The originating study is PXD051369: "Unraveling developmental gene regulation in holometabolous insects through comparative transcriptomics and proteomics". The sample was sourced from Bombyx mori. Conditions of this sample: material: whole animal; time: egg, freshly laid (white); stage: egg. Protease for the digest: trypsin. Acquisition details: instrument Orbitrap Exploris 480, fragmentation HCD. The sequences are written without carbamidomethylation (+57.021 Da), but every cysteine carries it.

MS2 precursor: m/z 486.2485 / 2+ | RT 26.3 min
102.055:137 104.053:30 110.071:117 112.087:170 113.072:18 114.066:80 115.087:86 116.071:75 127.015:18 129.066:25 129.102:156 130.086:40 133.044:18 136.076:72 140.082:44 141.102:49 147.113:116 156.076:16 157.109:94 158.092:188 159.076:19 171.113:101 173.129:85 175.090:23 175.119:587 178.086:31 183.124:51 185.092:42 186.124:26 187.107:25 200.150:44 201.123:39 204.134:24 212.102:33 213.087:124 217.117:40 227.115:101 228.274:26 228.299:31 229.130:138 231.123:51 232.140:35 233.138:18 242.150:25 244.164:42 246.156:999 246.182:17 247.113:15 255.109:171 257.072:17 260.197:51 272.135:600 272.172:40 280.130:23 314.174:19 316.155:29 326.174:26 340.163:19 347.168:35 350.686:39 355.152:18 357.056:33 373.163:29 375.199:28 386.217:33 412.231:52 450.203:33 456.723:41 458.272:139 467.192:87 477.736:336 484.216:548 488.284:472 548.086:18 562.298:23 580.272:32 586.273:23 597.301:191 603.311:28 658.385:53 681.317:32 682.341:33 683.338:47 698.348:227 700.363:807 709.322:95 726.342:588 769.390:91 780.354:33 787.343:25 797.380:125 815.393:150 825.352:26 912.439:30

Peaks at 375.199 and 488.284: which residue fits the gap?
Delta = 113.085; match: leucine or isoleucine (L/I) (residue mass 113.084).

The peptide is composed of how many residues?
Its length is 8 residues.

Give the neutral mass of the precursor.
970.482 Da, from (m/z − 1.00728) × 2.

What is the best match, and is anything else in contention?
RDPDLEAR (99%)

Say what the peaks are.
mz,ion
246.156,y2
700.363,y6
272.135,b2
726.342,b6
175.119,y1
484.216,b4
488.284,y4
477.736,parent-NH3++
698.348,a6
597.301,b5
158.092,y1-NH3
255.109,b2-NH3
112.087,imm R-NH3
815.393,y7
229.130,y2-NH3
102.055,imm E
797.380,b7
213.087,int DP
709.322,b6-NH3
157.109,y1-H2O
769.390,a7
467.192,b4-NH3
683.338,y6-NH3
185.092,int DP-CO
350.686,y6++
780.354,b7-NH3
580.272,b5-NH3
603.311,y5
375.199,y3
314.174,int LEA

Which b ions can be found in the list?
b2, b4, b5, b6 and b7.

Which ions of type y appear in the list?
y1, y2, y3, y4, y5, y6 and y7.

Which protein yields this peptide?
Angiotensin-converting enzyme (BmAcer, Q9NDS8), residues 25 to 32.